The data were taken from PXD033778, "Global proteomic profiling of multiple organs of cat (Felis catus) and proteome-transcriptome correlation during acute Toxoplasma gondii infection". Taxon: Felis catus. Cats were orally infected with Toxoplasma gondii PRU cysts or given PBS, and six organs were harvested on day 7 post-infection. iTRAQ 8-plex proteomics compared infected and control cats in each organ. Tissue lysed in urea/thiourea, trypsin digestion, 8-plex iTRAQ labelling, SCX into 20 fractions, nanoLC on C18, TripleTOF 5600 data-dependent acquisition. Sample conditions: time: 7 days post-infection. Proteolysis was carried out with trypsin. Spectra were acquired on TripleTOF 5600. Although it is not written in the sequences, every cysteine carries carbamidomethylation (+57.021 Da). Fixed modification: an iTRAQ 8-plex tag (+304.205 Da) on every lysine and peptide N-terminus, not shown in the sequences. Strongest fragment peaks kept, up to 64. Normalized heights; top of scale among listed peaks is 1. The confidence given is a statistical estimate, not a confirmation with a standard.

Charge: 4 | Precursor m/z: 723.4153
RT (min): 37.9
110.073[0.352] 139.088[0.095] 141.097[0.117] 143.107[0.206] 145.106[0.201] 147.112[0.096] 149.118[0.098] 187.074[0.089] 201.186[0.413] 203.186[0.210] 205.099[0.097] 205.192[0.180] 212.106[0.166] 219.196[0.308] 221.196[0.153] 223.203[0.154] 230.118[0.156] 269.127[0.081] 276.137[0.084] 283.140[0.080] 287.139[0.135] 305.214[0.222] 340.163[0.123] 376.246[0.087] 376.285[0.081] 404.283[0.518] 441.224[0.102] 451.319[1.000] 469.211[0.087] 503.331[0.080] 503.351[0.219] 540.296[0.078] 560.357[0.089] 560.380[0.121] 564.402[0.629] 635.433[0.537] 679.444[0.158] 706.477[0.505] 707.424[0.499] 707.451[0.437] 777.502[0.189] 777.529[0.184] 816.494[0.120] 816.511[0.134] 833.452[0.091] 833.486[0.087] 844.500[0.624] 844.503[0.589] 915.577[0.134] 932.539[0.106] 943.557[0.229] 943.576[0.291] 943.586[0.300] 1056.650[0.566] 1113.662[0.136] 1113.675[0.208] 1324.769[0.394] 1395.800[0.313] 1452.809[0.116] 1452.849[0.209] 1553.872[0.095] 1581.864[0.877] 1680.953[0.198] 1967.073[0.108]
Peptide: VVGFHVLGPNAGEVTQGFAAALK
Conf.: confident
Close rivals: none close
Elemental formula: C119[13C]14H212N34[15N]2O35; Calculated monoisotopic mass: 2889.6326 Da; Matched intensity: 61%; Bond coverage: 19 of 22; Source protein: Thioredoxin reductase 1, cytoplasmic (TXNRD1, A0ABI7XWG7); Protein positions: 600-622; Organism: Felis catus; Measured neutral mass: 2889.632 Da
Explained peaks:
110.073 immonium H
205.099 int(GF)
276.137 int(GFA)
283.140 int(PNA)
305.214 tag ion
340.163 int(GPNA)
376.285 a1
404.283 b1
441.224 int(VGFH)
451.319 y1
503.351 b2
560.380 b3
564.402 y2
635.433 y3
679.444 a4
706.477 y4
707.451 b4
777.502 y5
844.500 b5
915.577 a6
943.557 b6
1056.650 b7
1113.675 b8
1324.769 b10
1395.800 b11
1452.809 b12
1553.872 a13
1581.864 b13
1680.953 b14
1967.073 b17